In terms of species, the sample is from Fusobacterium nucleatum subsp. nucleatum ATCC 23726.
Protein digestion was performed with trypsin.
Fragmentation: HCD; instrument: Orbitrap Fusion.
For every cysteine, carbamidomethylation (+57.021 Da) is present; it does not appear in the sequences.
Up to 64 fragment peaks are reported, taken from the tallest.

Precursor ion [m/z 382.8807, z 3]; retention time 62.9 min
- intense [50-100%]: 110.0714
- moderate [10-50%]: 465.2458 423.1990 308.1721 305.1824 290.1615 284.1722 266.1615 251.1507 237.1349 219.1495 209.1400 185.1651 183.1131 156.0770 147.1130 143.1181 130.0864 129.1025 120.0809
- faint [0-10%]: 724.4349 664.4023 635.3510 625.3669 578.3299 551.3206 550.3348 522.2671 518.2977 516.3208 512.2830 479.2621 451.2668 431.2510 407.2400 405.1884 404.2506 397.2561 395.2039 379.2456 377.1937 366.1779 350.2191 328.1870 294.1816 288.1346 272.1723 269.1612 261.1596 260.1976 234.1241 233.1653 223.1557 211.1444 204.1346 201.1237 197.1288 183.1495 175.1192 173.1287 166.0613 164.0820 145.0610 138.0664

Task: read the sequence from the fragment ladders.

The neutral mass calculated from the precursor m/z 382.8807 and charge 3+ is 1145.620 Da.

Stepping through the y ions from the C-terminus, beginning from water plus a proton (19.018):
y1 147.1130: +128.0952 = K
y2 284.1722: +137.0592 = H
y3 397.2561: +113.0839 = L/I
y4 512.2830: +115.0269 = D
y5 625.3669: +113.0839 = L/I
y6 724.4349: +99.0680 = V
From the last y ion to the intact peptide (MH+): 422.19 = a stretch that the mass alone does not identify

From a start of one proton (1.007), the b ions read from the N-terminal end:
b ion 423.1990: +422.1917 = a stretch that the mass alone does not identify
b ion 522.2671: +99.0681 = V
b ion 635.3510: +113.0839 = L/I

These steps get as far as <422.1917>VLDLHK, leaving the gaps open. L is written for L/I.

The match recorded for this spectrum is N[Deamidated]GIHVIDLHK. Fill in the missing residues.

422.1917 = N[Deamidated]GIH (calculated 422.191)
Whole peptide: calculated 1145.619 Da, measured 1145.620.

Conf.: confident
Peak assignments: 110.07: immonium H, 129.10: y1-H2O, 130.09: y1-NH3, 145.06: a2, 147.11: y1, 266.16: y2-H2O, 284.17: y2, 308.17: int(GIH), 328.19: int(VID), 350.22: int(IHV), 366.18: int(DLH), 379.25: y3-H2O, 395.20: a4, 397.26: y3, 405.19: b4-H2O, 407.24: int(GIHV), 423.20: b4, 431.25: y7²⁺, 465.25: int(HVID), 479.26: int(IDLH), 512.28: y4, 522.27: b5, 625.37: y5, 635.35: b6, 724.43: y6